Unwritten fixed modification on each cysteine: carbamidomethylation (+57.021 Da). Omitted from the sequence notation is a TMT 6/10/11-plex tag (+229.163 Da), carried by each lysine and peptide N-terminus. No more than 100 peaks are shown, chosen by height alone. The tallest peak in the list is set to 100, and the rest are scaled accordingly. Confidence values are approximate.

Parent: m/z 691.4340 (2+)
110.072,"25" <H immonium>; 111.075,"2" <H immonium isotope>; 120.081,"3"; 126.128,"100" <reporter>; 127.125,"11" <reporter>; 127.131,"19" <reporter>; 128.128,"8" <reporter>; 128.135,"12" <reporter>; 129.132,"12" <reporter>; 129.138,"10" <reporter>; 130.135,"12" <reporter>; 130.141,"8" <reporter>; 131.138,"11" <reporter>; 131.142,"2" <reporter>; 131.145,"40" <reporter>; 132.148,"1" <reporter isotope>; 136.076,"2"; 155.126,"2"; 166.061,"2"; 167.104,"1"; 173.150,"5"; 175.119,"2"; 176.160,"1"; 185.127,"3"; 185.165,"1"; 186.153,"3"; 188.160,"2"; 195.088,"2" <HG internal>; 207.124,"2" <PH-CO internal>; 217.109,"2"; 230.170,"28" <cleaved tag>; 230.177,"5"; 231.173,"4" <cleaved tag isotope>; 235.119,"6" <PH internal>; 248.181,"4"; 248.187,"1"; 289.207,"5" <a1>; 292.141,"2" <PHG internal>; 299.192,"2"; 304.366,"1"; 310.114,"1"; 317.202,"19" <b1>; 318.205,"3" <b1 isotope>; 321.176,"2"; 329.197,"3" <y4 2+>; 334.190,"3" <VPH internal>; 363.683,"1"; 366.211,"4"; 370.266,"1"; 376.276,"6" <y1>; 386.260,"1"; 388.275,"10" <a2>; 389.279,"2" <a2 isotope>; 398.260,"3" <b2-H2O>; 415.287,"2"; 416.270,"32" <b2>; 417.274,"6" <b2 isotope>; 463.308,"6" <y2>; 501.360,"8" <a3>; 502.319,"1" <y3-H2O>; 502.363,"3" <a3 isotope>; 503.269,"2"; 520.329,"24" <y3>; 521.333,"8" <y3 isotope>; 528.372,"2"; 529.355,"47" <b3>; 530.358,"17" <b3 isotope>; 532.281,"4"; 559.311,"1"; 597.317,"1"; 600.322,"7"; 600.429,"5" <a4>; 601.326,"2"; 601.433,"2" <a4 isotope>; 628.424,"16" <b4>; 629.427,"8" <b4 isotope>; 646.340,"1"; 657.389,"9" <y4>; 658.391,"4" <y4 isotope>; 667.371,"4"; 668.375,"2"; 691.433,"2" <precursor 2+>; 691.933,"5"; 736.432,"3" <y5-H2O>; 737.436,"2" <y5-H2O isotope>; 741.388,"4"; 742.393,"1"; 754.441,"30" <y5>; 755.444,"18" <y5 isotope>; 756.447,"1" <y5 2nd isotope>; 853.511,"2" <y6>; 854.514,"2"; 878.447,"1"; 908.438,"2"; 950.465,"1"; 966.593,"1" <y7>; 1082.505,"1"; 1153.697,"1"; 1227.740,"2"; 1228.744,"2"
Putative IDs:
1) SVLVPHGSK (confidence 99%)
PTMs: only the fixed ones; Precursor error: +2.9 ppm; Explained intensity: 86%; Backbone bonds with an ion: 8 of 8; Protein match: 1,4-alpha-glucan-branching enzyme (GBE1, Q04446); Residues: 133-141; Organism: Homo sapiens; Neutral mass: 1380.853 Da; Order not fixed by the main ion series: none

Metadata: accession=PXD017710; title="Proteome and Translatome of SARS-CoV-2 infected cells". The material is from Homo sapiens. Recorded for this sample: run type: fraction series; material: cells; fraction: 8. Proteins were cut into peptides with trypsin. MS2 spectra: HCD, acquired on Q Exactive HF.